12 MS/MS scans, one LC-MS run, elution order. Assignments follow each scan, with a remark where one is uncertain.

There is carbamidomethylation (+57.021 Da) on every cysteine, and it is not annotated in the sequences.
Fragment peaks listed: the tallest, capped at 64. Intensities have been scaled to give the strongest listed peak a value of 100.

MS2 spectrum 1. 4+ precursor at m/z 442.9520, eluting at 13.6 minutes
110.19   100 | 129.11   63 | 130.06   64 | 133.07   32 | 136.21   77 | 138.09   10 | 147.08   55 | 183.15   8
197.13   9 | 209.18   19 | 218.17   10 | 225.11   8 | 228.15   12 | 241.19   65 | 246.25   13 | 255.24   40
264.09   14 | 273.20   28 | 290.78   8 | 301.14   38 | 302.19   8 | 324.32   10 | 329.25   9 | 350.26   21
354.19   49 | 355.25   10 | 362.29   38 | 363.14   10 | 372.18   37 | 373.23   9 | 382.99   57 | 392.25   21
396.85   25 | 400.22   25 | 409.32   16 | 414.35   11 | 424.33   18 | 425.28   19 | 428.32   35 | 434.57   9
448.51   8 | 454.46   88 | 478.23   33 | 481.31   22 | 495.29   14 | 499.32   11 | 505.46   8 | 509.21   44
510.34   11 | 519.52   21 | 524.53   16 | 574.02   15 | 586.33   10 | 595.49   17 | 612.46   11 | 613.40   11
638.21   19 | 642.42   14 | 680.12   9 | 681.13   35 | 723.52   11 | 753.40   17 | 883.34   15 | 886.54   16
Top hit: none found

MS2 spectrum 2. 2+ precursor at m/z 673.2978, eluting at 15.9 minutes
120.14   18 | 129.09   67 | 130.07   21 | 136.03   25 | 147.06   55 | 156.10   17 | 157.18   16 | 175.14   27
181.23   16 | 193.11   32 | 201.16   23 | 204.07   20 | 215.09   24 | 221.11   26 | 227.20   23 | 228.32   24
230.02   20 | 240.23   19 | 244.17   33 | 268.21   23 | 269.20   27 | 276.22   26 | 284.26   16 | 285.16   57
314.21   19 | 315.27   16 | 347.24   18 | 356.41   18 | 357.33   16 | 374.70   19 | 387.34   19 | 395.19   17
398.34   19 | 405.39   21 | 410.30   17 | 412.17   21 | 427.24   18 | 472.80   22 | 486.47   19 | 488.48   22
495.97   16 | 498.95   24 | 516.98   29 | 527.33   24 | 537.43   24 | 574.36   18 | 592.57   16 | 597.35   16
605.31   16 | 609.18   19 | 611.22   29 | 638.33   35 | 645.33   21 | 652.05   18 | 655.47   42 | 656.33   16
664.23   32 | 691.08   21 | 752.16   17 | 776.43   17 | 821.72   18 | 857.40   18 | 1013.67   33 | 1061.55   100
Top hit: HM(ox)PGMLEEETR - 70%; alternatively anything else - 30%
Fragment annotation: 1061.55 = y9 | 285.16 = b2 | 664.23 = p-H2O^2 | 175.14 = y1 | 276.22 = y2 | 645.33 = y5-H2O | 405.39 = y3 | 387.34 = y3-H2O | 776.43 = y6

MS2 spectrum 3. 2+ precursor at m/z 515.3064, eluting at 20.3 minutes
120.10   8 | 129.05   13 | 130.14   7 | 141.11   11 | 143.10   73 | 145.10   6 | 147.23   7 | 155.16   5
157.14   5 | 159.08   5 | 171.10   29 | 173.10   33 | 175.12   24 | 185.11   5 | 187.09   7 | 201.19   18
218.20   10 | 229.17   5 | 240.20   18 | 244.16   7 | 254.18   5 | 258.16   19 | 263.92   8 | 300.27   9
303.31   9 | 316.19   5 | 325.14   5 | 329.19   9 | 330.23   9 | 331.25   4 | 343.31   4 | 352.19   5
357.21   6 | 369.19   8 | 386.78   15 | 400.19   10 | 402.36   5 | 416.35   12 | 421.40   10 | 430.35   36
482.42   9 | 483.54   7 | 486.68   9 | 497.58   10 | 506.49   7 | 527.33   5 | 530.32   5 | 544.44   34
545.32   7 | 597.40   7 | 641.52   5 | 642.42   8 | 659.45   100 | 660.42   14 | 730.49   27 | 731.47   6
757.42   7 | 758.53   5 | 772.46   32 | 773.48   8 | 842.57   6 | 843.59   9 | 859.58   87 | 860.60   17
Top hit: GLSKDLLQR - 85%; alternatively anything else - 15%
Fragment annotation: 859.58 = y7 | 143.10 = a2 | 430.35 = y7^2 | 772.46 = y6 | 171.10 = b2 | 175.12 = y1 | 258.16 = b3 | 240.20 = b3-H2O | 860.60 = y7 iso1 | 386.78 = y6^2 | 416.35 = y3 | 421.40 = y7-H2O^2 | 303.31 = y2 | 773.48 = y6 iso1 | 369.19 = b4-NH3 | 597.40 = b6-NH3 | 842.57 = y7-NH3 | 157.14 = y1-H2O

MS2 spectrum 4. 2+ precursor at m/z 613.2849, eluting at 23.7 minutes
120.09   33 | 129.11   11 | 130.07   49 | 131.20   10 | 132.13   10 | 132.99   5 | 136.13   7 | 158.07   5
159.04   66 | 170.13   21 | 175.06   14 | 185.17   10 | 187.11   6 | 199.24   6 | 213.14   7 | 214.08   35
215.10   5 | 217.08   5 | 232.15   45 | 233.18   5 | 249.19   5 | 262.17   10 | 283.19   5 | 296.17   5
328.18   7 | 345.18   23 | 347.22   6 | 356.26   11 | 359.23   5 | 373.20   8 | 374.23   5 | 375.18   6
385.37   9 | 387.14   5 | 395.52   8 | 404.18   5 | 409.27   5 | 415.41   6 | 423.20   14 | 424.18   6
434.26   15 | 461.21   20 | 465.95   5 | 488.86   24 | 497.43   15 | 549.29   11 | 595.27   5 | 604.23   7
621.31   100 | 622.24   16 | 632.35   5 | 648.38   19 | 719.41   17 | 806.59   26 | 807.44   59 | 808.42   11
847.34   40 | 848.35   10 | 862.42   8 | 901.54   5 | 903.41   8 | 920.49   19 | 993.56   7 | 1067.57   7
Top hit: unknown

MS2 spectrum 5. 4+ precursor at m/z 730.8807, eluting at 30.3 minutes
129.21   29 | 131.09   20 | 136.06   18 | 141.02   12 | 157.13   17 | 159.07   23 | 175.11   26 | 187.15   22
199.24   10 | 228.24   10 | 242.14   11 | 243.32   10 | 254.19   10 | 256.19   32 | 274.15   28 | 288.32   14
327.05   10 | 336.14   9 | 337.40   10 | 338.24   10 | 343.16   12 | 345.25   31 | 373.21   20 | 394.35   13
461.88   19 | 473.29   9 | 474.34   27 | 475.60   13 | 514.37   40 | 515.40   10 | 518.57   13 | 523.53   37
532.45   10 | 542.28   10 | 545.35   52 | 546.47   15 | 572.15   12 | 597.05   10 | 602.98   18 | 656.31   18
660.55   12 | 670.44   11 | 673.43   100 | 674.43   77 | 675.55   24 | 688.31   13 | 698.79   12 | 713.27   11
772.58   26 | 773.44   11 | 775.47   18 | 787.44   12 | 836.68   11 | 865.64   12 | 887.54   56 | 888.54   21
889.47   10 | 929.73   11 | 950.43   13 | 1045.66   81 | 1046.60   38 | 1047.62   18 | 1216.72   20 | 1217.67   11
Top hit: unidentified

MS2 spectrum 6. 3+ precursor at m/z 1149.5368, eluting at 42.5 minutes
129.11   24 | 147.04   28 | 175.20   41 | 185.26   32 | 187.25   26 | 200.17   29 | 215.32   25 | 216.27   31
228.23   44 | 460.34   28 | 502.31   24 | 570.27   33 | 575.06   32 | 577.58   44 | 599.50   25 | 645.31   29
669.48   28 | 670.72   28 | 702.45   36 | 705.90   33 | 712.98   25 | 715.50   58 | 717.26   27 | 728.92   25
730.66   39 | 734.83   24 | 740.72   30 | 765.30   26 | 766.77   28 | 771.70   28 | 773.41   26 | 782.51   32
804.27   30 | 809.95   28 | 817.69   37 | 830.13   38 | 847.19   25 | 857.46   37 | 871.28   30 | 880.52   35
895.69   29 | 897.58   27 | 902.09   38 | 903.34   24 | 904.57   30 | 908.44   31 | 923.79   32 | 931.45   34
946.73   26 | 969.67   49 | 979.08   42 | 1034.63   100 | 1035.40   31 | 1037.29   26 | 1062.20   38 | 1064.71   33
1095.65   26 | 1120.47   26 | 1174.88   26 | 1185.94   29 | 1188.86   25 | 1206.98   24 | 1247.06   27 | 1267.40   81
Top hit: unknown

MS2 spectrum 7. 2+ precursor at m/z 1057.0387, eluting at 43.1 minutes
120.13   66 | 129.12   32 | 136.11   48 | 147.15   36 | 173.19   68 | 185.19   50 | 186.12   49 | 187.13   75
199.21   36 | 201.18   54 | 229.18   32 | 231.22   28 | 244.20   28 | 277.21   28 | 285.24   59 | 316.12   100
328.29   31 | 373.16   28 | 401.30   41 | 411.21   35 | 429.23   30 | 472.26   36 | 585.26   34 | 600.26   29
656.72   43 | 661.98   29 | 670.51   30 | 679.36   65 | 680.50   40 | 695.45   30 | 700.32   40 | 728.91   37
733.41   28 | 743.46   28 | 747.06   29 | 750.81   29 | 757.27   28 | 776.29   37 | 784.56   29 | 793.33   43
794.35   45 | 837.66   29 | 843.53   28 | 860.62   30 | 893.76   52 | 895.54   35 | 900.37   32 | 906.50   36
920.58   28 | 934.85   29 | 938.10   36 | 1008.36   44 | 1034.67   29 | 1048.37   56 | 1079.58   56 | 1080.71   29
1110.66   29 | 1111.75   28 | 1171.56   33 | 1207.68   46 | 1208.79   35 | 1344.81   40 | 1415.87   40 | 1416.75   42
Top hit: no confident match

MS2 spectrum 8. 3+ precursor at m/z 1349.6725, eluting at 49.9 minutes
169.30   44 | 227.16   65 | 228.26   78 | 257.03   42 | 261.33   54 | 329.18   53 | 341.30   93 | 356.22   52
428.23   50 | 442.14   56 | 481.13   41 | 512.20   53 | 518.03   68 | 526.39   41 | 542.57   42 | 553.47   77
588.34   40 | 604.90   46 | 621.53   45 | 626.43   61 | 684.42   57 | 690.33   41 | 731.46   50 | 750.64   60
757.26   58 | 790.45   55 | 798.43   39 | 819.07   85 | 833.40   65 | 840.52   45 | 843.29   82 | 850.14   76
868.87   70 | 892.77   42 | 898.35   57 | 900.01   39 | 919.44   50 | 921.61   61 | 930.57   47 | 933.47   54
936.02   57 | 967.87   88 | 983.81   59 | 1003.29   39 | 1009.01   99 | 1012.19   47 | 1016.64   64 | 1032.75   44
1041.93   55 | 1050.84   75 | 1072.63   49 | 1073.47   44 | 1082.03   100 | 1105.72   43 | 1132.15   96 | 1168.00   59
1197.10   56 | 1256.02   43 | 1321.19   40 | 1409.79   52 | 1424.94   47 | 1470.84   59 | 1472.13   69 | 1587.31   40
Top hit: no reliable match

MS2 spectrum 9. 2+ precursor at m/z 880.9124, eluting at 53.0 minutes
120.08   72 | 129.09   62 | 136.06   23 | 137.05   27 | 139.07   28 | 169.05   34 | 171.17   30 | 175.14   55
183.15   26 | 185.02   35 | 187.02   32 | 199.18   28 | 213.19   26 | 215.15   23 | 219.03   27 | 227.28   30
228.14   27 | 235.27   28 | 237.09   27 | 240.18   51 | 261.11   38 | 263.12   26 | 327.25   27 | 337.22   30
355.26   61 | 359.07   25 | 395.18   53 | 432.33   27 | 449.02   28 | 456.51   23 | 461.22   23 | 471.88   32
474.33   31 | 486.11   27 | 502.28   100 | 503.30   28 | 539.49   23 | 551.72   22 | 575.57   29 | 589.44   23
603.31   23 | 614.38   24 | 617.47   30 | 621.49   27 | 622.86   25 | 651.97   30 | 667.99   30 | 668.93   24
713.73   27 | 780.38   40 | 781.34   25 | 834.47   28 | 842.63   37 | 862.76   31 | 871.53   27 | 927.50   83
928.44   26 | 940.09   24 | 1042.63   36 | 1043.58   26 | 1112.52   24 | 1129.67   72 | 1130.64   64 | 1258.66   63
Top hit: unassigned

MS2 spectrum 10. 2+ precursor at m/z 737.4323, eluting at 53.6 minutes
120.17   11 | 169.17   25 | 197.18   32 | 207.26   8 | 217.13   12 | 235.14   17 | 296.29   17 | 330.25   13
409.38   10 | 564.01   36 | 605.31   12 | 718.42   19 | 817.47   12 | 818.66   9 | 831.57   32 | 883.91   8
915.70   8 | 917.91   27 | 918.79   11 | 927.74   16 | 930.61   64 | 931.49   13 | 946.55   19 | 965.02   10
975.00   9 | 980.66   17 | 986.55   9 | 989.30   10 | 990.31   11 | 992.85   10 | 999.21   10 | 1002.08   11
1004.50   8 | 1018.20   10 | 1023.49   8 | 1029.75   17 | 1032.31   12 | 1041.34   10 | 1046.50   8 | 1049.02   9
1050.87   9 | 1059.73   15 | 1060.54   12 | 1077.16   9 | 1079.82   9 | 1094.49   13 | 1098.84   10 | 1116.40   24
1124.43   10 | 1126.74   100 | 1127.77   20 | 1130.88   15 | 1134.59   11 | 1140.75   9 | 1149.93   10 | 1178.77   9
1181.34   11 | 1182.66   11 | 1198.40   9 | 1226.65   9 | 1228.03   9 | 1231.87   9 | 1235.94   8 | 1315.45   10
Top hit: no confident match

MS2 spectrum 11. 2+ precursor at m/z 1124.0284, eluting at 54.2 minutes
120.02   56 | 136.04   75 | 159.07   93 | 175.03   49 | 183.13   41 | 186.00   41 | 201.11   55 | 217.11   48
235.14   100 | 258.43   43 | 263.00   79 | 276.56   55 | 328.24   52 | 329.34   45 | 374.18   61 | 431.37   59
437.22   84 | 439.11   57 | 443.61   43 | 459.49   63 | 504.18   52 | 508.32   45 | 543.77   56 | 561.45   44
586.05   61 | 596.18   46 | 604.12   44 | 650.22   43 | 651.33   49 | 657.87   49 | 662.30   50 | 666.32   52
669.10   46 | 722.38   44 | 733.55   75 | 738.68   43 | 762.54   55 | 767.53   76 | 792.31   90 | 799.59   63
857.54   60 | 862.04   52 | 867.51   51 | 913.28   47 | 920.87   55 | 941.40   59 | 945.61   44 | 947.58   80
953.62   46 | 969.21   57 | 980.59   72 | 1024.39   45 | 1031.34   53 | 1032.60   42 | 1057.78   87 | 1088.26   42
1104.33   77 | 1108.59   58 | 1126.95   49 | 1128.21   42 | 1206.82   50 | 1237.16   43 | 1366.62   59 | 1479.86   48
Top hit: VYLNDYIEEQIESVDFDR - 99%
Fragment annotation: 235.14 = a2 | 437.22 = y3 | 263.00 = b2 | 136.04 = imm Y | 980.59 = y8 | 1366.62 = y11 | 1108.59 = y9 | 120.02 = imm F | 867.51 = y7 | 175.03 = y1 | 651.33 = y5 | 1479.86 = y12

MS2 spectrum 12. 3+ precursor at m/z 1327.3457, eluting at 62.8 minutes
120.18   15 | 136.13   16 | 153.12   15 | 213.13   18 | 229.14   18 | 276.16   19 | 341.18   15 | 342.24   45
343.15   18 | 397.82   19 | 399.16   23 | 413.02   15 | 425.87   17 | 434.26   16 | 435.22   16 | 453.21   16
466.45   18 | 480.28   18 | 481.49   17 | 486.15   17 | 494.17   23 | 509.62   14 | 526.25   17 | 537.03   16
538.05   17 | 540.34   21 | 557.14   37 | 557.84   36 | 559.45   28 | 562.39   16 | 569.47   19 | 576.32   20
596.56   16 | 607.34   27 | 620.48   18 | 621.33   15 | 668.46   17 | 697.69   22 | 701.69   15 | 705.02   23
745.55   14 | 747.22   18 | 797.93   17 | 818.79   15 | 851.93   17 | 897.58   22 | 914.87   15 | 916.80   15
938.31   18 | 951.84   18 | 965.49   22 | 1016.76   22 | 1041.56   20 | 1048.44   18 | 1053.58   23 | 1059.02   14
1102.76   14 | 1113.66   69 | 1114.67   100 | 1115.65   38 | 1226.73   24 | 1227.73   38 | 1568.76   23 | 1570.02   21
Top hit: unidentified

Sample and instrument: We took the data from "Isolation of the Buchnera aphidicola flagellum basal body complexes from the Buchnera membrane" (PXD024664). The sample was sourced from Buchnera aphidicola str. APS (Acyrthosiphon pisum). Tests a procedure to isolate flagellum basal body complexes from the membrane of the aphid endosymbiont Buchnera aphidicola. Samples were taken at five successive purification steps (lysate, pH 10, first spin, third spin, final pellet) and analysed by proteomics to follow the enrichment of flagellum-related proteins. Buchnera cells isolated from pea aphids, lysed (lysozyme, EDTA, Triton, DNase), pH 10, 5000g spins, 30,000g pellet in TET buffer; SDS-PAGE bands excised; C18 nanoLC-MS/MS on Orbitrap Fusion, HCD; SEQUEST/Proteome Discoverer. The sample: strain: APS (symbiont of Acyrthosiphon pisum); material: Buchnera cells isolated from pea aphids; host: Acyrthosiphon pisum line LSR1, 4th instar. Protein cleavage by trypsin. Recorded on Orbitrap Fusion. Expect fragment mass errors of up to 0.5 m/z.